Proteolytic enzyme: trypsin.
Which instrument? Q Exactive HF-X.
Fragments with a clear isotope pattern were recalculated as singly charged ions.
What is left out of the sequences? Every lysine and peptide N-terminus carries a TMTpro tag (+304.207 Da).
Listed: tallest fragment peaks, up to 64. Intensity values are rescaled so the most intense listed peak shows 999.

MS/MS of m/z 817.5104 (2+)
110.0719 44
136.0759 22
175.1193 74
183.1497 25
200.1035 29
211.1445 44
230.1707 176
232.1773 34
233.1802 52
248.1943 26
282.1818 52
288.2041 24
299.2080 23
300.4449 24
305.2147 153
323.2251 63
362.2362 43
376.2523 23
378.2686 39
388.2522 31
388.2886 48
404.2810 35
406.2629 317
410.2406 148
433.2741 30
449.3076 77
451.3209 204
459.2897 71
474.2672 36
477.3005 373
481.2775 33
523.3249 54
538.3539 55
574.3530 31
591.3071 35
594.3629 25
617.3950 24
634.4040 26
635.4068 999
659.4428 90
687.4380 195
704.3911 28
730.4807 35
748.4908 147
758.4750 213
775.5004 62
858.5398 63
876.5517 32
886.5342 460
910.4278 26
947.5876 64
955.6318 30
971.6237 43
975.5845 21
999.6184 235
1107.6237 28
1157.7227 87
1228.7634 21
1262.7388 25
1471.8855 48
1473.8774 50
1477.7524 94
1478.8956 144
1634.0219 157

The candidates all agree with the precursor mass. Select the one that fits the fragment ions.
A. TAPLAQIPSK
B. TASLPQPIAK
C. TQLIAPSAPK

Candidate A: TAPLAQIPSK.

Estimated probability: 99%
What each peak is: 183.15 int. PL-CO | 200.10 int. AQ | 211.14 int. PL | 282.18 int. APL | 305.21 intact tag | 378.27 a1 | 406.26 b1 | 410.24 int. PLAQ | 449.31 a2 | 451.32 y1 | 459.29 b2-H2O | 477.30 b2 | 523.32 int. PLAQI | 538.35 y2 | 574.35 b3 | 617.40 y3-H2O | 635.41 y3 | 659.44 a4 | 687.44 b4 | 730.48 y4-H2O | 748.49 y4 | 758.48 b5 | 858.54 y5-H2O | 876.55 y5 | 886.53 b6 | 947.59 y6 | 971.62 a7 | 999.62 b7 | 1157.72 y8 | 1228.76 y9 | 1634.02 parent